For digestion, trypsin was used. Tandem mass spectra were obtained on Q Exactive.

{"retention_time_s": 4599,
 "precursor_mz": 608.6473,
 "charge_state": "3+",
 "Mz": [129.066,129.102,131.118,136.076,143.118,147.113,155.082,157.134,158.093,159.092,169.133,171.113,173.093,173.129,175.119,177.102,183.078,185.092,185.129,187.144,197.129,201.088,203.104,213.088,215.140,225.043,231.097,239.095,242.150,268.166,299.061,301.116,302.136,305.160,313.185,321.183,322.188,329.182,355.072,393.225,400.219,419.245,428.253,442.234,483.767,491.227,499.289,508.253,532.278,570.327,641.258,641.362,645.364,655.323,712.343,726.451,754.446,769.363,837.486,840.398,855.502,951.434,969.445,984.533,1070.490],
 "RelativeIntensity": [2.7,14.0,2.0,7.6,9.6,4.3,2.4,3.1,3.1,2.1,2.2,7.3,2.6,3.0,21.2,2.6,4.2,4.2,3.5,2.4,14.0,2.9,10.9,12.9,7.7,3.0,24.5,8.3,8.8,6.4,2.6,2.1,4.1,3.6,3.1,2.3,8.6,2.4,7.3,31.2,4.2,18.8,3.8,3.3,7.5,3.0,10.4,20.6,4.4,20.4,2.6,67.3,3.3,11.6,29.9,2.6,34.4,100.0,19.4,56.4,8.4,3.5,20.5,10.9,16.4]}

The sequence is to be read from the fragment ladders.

The precursor ion (m/z 608.6473, charge 3+) has a neutral mass of 1822.920 Da.

From a start of water plus a proton (19.018), the y ions read from the C-terminal end:
y1 175.119: +156.101 = R
y2 322.188: +147.069 = F
y3 393.225: +71.037 = A
y4 508.253: +115.028 = D
y5 655.323: +147.070 = F
y6 712.343: +57.020 = G
y7 769.363: +57.020 = G
y8 840.398: +71.035 = A
y9 969.445: +129.047 = E
y10 1070.490: +101.045 = T
From: last y ion; to: whole peptide (MH+); difference: 753.44 = residues not identified by this step

Stepping through the b ions from the N-terminus, beginning from a proton (1.007):
b 329.182: +328.175 = residues not identified by this step
b 400.219: +71.037 = A
b 499.289: +99.070 = V
b 570.327: +71.038 = A
b 641.362: +71.035 = A
b 754.446: +113.084 = L/I
b 855.502: +101.056 = T
b 984.533: +129.031 = E

These singly charged ions give only part of the sequence: [gap 328.175]AVAALTEAGGFDAFR. Any L could be I.

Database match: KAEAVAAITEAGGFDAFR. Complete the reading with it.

Gap 328.175 -> KAE (328.175)
Total: 1822.921 Da calculated, 1822.920 Da from the precursor.

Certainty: almost certain
Matched peaks:
- 129.066: internal AG
- 143.118: internal AV-CO
- 157.134: internal AI-CO
- 158.093: y1-NH3
- 171.113: internal AV
- 173.093: internal AE-CO
- 175.119: y1
- 183.078: internal AE-H2O
- 185.129: internal AI
- 187.144: internal IT-CO
- 197.129: internal IT-H2O
- 201.088: internal AE
- 203.104: internal TE-CO
- 213.088: internal TE-H2O
- 215.140: internal IT
- 231.097: internal TE
- 242.150: internal AVA
- 302.136: internal TEA
- 305.160: y2-NH3
- 313.185: internal AVAA
- 321.183: b7²⁺
- 322.188: y2
- 329.182: b3
- 393.225: y3
- 400.219: b4
- 419.245: b9-H2O²⁺
- 428.253: b9²⁺
- 483.767: b10-H2O²⁺
- 491.227: y4-NH3
- 499.289: b5
- 508.253: y4
- 570.327: b6
- 641.362: b7
- 655.323: y5
- 712.343: y6
- 726.451: a8
- 754.446: b8
- 769.363: y7
- 837.486: b9-H2O
- 840.398: y8
- 855.502: b9
- 951.434: y9-H2O
- 969.445: y9
- 984.533: b10
- 1070.490: y10